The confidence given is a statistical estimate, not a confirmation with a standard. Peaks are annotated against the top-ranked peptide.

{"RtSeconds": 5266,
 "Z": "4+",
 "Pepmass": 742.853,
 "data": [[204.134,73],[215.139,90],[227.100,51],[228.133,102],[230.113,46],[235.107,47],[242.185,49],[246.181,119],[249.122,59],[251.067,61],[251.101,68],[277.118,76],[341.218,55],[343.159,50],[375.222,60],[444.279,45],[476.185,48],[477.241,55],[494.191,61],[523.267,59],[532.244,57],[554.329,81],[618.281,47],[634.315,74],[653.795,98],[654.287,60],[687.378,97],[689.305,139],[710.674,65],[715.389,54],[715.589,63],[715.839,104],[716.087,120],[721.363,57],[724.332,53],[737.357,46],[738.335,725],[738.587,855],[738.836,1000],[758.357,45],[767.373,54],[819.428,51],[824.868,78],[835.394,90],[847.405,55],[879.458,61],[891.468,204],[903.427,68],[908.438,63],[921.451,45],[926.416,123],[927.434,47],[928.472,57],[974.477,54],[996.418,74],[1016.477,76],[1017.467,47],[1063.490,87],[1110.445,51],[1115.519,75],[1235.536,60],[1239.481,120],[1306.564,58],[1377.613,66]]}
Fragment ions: 215.139 is int(LT), 228.133 is int(GVA), 242.185 is b2, 246.181 is y2, 249.122 is int(TF), 277.118 is int(FE), 343.159 is int(DGVA), 375.222 is y3, 532.244 is y8++, 618.281 is y10++, 634.315 is y5, 653.795 is y11++, 689.305 is y12++, 738.335 is prec-H2O++++, 738.587 is prec-NH3++++, 738.836 is y13++, 758.357 is y14-H2O++, 824.868 is y15++, 926.416 is y7, 1063.490 is y8, 1235.536 is y10, 1306.564 is y11, 1377.613 is y12
Potential peptides:
1. IKEGLTATTFEEDGVAAGN(deam)HEYC(cam)VEVK, 0.85
Modifications: deamidation on N19 and carbamidomethylation on C23 | Intensity explained: 60% | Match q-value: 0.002 | Order not fixed by the main ion series: I1-K2, E3-E12, D13-G14, G18-N19, E21-Y22, C23-V24, V26-K27

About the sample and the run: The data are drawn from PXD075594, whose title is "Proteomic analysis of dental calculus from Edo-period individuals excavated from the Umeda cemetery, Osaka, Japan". Palaeoproteomic analysis of dental calculus from premodern commoners buried in an urban cemetery, used to identify dietary proteins and assess the accessibility of food items. Calculus from each individual was extracted separately, and EDTA and pellet fractions were analysed by LC-MS/MS alongside bone collagen stable isotope analysis. Calculus (<10 mg) decalcified with EDTA (Tryps-IN protocol); EDTA supernatant and washed pellet fractions digested with trypsin and Lys-C, C18 StageTip cleanup; LC-MS/MS on Orbitrap Q Exactive Plus. Sample conditions: organism: Homo sapiens; material: dental calculus (archaeological). The proteins underwent trypsin digestion. Tandem mass spectra were obtained on Q Exactive Plus by means of HCD fragmentation.